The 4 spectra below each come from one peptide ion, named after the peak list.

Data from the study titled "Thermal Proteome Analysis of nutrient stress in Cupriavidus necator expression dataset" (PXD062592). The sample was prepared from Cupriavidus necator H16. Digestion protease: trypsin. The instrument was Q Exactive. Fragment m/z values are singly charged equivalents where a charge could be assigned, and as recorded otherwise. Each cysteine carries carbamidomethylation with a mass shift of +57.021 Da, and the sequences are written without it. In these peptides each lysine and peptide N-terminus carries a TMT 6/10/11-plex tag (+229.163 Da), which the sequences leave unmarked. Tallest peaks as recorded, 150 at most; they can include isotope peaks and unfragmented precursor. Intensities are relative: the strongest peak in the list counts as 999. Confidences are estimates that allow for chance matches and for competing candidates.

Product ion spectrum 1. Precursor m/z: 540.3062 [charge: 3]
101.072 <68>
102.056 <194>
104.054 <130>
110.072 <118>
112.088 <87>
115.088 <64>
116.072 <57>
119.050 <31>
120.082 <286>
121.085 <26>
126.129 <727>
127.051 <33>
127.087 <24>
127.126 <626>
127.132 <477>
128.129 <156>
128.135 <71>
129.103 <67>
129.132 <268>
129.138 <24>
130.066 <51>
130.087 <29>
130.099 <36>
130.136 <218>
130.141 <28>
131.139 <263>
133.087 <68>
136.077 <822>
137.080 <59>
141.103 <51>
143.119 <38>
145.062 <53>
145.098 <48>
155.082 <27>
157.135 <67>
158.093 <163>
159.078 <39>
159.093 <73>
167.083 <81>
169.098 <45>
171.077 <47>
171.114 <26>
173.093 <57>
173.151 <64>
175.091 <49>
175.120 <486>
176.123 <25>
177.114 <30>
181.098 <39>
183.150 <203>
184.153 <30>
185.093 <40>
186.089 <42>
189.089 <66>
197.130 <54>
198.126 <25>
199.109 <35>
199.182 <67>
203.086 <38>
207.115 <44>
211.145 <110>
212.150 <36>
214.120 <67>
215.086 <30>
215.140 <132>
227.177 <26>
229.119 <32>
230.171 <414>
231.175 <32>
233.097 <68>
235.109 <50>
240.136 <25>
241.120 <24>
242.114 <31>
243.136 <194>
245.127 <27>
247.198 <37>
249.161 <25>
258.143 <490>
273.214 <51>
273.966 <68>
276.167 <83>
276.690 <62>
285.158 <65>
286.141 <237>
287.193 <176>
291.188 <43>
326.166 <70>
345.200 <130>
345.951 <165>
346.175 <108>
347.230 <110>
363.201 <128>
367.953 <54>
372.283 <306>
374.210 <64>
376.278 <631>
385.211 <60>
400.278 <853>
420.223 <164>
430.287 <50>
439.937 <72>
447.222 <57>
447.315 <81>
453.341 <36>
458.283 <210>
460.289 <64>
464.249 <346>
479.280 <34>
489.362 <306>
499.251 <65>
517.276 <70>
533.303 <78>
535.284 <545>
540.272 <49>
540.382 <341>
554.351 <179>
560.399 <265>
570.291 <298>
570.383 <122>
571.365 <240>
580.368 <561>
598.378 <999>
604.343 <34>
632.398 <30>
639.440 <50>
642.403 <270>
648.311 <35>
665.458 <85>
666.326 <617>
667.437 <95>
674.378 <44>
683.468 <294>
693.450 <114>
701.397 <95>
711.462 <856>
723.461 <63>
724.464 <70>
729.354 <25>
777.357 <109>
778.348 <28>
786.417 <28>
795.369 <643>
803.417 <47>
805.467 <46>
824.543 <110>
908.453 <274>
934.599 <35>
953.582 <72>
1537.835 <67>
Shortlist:
* GIPTIIEMATSTR, 99%
Modified residues: only the fixed ones; Matched intensity: 60%; Backbone bonds with an ion: 11 of 12
Ions assigned:
102.056,Imm-E
104.054,Imm-M
112.088,Imm-R-17
126.129,reporter ion
127.126,reporter ion
127.132,reporter ion
128.129,reporter ion
128.135,reporter ion
129.132,reporter ion
129.138,reporter ion
130.136,reporter ion
130.141,reporter ion
131.139,reporter ion
145.098,int(AT-28)
155.082,int(AT-18)
158.093,y1-17
171.077,int(TS-18)
171.114,int(PT-28)
173.093,int(AT)
175.091,int(MA-28)
175.120,y1
176.123,y1 13C
181.098,int(PT-18)
183.150,int(IP-28)
184.153,int(IP-28) 13C
189.089,int(TS)
197.130,int(TI-18)
199.109,int(PT)
199.182,int(II-28)
203.086,int(MA)
211.145,int(IP)
212.150,int(IP) 13C
215.140,int(TI)
227.177,int(II)
230.171,tag ion
231.175,tag ion 13C
243.136,int(IE)
276.167,y2
287.193,b1
346.175,y3-17
363.201,y3
372.283,a2
400.278,b2
447.222,y4-17
464.249,y4
517.276,y5-18
535.284,y5
570.383,a4
580.368,b4-18
598.378,b4
648.311,y6-18
666.326,y6
683.468,a5
693.450,b5-18
711.462,b5
777.357,y7-18
778.348,y7-17
795.369,y7
824.543,b6
908.453,y8
953.582,b7

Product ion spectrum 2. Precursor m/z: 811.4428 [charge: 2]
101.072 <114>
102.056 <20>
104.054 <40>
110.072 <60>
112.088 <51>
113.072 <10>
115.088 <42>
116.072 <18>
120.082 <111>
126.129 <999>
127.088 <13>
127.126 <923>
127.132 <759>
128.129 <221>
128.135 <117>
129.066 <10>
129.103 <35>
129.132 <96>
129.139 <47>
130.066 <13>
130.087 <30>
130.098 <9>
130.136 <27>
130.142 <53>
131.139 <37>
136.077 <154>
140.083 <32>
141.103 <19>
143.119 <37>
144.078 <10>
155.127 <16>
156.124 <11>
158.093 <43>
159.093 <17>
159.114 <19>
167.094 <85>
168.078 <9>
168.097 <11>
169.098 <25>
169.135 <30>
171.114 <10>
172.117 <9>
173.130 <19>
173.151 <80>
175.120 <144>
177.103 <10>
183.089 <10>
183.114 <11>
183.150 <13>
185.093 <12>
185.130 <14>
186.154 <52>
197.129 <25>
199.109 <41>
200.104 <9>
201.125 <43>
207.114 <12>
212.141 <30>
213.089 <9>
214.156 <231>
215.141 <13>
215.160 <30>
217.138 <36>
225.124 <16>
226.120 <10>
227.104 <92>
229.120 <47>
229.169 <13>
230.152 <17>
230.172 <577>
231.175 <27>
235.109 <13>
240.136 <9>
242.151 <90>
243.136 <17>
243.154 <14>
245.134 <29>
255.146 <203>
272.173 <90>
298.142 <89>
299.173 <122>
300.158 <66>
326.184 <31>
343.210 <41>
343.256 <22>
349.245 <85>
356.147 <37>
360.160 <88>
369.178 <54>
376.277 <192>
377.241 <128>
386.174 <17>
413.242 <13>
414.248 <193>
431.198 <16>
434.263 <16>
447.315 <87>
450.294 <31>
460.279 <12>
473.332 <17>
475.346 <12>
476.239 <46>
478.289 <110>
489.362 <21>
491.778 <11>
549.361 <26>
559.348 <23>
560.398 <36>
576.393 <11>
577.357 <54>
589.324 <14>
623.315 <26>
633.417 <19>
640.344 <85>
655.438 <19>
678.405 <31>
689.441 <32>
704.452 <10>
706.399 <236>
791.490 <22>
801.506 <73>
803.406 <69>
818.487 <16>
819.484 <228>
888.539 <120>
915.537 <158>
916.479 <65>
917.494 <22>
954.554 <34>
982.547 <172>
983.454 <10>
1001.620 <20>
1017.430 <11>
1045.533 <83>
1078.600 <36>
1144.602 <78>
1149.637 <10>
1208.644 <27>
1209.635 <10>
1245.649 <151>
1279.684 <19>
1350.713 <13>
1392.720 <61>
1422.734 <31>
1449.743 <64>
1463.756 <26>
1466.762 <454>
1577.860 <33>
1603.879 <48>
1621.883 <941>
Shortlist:
* FTVELYPEAAPR, 99%
Modified residues: only the fixed ones; Matched intensity: 66%; Backbone bonds with an ion: 10 of 11; Source protein: Peptidyl-prolyl cis-trans isomerase (ppiA, Q0KCB1); Residues: 42-53
Ions assigned:
102.056,Imm-E
112.088,Imm-R-17
120.082,Imm-F
126.129,reporter ion
127.126,reporter ion
127.132,reporter ion
128.129,reporter ion
128.135,reporter ion
129.132,reporter ion
129.139,reporter ion
130.136,reporter ion
130.142,reporter ion
131.139,reporter ion
136.077,Imm-Y
158.093,y1-17
175.120,y1
230.172,tag ion
231.175,tag ion 13C
240.136,int(AAP)
255.146,y2-17
272.173,y2
298.142,int(PEA)
326.184,y3-17
343.210,y3
349.245,a1
369.178,int(PEAA)
377.241,b1
414.248,y4
450.294,a2
460.279,b2-18
478.289,b2
549.361,a3
559.348,b3-18
577.357,b3
623.315,y6-17
640.344,y6
678.405,a4
706.399,b4
791.490,a5
803.406,y7
819.484,b5
954.554,a6
982.547,b6
1045.533,y9
1144.602,y10
1208.644,b8
1245.649,y11
1279.684,b9
1350.713,b10
1621.883,p

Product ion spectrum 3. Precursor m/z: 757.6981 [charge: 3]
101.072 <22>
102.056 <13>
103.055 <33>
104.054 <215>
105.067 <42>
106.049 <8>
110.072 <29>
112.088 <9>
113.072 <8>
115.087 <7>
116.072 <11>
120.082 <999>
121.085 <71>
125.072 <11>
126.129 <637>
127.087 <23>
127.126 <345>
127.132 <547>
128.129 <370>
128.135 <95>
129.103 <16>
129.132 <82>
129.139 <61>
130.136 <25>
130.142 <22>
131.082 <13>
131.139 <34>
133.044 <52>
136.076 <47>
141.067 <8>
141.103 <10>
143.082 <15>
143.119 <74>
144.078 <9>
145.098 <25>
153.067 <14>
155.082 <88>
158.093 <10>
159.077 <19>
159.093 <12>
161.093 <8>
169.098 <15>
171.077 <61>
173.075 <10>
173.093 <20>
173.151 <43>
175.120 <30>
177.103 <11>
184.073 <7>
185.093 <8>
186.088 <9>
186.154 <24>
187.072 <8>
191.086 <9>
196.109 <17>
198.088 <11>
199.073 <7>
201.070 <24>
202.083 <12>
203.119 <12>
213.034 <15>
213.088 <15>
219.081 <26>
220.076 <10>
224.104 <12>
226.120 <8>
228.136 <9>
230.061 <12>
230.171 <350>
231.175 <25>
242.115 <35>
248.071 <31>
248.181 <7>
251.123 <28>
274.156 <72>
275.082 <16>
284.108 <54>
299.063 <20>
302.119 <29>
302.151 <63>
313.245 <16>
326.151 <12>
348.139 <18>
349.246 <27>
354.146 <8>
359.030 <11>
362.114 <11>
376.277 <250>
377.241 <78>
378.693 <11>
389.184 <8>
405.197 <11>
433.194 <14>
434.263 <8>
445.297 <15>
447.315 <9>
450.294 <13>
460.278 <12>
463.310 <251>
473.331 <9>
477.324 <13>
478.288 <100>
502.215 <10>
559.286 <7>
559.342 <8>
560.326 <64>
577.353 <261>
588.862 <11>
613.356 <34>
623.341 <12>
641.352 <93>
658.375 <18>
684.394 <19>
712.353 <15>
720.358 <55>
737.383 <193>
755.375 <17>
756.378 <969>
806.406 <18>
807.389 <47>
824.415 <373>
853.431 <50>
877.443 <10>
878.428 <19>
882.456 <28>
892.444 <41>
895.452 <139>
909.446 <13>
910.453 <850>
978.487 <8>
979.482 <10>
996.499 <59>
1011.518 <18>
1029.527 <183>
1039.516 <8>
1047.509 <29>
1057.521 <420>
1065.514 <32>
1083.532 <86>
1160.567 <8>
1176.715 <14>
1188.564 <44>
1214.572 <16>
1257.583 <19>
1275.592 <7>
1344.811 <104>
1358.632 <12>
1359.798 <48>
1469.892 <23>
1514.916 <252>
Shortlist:
* FTYDPGFMSTASCNSK, 99%
Modified residues: only the fixed ones; Matched intensity: 76%; Backbone bonds with an ion: 14 of 15; Source protein: Citrate synthase (cisY, Q0K8G2); Residues: 45-60
Ions assigned:
104.054,Imm-M
120.082,Imm-F
121.085,Imm-F 13C
126.129,reporter ion
127.087,int(PG-28)
127.126,reporter ion
127.132,reporter ion
128.129,reporter ion
128.135,reporter ion
129.132,reporter ion
129.139,reporter ion
130.136,reporter ion
130.142,reporter ion
131.082,int(AS-28)
131.139,reporter ion
133.044,Imm-C(cam)
136.076,Imm-Y
141.067,int(AS-18)
145.098,int(TA-28)
155.082,int(PG)
159.077,int(AS)
173.093,int(TA)
184.073,int(NS-18)
185.093,int(DP-28)
191.086,int(MS-28)
201.070,int(MS-18)
202.083,int(NS)
213.088,int(DP)
219.081,int(MS)
220.076,int(SC-28)
230.061,int(SC-18)
230.171,tag ion
231.175,tag ion 13C
248.071,int(SC)
275.082,int(CN)
302.151,int(PGF)
349.246,a1
362.114,int(SCN)
376.277,y1
377.241,b1
433.194,int(PGFM)
445.297,y2-18
450.294,a2
460.278,b2-18
463.310,y2
478.288,b2
559.342,y3-18
560.326,y3-17
577.353,y3
613.356,a3
623.341,b3-18
641.352,b3
720.358,y4-17
737.383,y4
806.406,y5-18
807.389,y5-17
824.415,y5
853.431,b5
877.443,y6-18
878.428,y6-17
882.456,a6
892.444,b6-18
895.452,y6
910.453,b6
978.487,y7-18
979.482,y7-17
996.499,y7
1029.527,a7
1039.516,b7-18
1057.521,b7
1065.514,y8-18
1083.532,y8
1160.567,a8
1188.564,b8
1214.572,y9
1257.583,b9-18
1275.592,b9
1358.632,b10-18

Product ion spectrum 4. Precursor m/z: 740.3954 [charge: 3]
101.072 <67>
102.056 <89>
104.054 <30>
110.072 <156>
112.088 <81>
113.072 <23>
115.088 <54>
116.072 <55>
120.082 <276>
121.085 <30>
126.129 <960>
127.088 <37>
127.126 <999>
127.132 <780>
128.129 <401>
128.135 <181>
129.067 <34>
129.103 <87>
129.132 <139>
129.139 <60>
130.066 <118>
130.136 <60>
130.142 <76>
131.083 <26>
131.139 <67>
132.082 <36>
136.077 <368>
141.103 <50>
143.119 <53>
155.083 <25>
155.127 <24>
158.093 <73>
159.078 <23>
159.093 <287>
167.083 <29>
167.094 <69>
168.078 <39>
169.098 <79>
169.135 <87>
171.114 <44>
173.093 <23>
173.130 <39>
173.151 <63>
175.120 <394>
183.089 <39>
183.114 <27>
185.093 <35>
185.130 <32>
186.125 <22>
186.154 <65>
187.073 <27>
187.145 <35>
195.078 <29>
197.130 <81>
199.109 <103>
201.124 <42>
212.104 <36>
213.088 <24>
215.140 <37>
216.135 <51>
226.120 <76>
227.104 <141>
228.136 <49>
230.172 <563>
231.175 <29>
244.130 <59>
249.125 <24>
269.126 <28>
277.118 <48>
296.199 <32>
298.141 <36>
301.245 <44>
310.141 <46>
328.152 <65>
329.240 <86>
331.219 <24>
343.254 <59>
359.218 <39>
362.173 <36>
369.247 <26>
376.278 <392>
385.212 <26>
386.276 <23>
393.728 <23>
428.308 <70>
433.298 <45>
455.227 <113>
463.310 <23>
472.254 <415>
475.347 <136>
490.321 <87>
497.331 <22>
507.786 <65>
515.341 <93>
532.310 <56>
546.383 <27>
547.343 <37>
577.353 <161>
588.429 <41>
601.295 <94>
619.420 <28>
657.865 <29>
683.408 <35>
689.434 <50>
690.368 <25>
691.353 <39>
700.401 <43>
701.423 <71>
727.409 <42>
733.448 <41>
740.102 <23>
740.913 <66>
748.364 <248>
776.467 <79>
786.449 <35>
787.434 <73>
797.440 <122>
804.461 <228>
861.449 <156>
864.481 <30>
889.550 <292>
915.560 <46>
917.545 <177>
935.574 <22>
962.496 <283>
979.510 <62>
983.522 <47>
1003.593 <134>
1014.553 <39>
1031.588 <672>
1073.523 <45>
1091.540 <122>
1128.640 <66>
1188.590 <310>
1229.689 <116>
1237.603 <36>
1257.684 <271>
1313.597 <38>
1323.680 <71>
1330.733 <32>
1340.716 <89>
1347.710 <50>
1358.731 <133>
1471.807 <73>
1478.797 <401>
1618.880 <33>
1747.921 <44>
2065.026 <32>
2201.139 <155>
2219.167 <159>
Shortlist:
* RYPASLNPETLFEPAER, 99%
Modified residues: only the fixed ones; Matched intensity: 70%; Backbone bonds with an ion: 12 of 16
Ions assigned:
102.056,Imm-E
112.088,Imm-R-17
120.082,Imm-F
121.085,Imm-F 13C
126.129,reporter ion
127.126,reporter ion
127.132,reporter ion
128.129,reporter ion
128.135,reporter ion
129.132,reporter ion
129.139,reporter ion
130.136,reporter ion
130.142,reporter ion
131.083,int(AS-28)
131.139,reporter ion
136.077,Imm-Y
141.103,int(PA-28)
158.093,y1-17
159.078,int(AS)
169.098,int(PA)
173.130,int(SL-28)
175.120,y1
183.114,int(SL-18)
187.145,int(TL-28)
197.130,int(TL-18)
199.109,int(PE-28)
201.124,int(SL)
212.104,int(NP)
215.140,int(TL)
227.104,int(PE)
228.136,int(LN)
230.172,tag ion
231.175,tag ion 13C
249.125,int(FE-28)
277.118,int(FE)
298.141,int(EPA)
310.141,int(PET-18)
328.152,int(PET)
359.218,b4(2+)
386.276,b1
393.728,b5-18(2+)
455.227,y4-17
472.254,y4
507.786,b7-17(2+)
532.310,b2-17
601.295,y5
700.401,b4-17
727.409,b11-18(2+)
748.364,y6
776.467,a5
786.449,b5-18
787.434,b5-17
804.461,b5
861.449,y7
889.550,a6
917.545,b6
962.496,y8
1003.593,a7
1014.553,b7-17
1031.588,b7
1073.523,y9-18
1091.540,y9
1128.640,b8
1188.590,y10
1229.689,a9
1257.684,b9
1330.733,a10
1340.716,b10-18
1358.731,b10
1471.807,b11
1618.880,b12
1747.921,b13
2219.167,p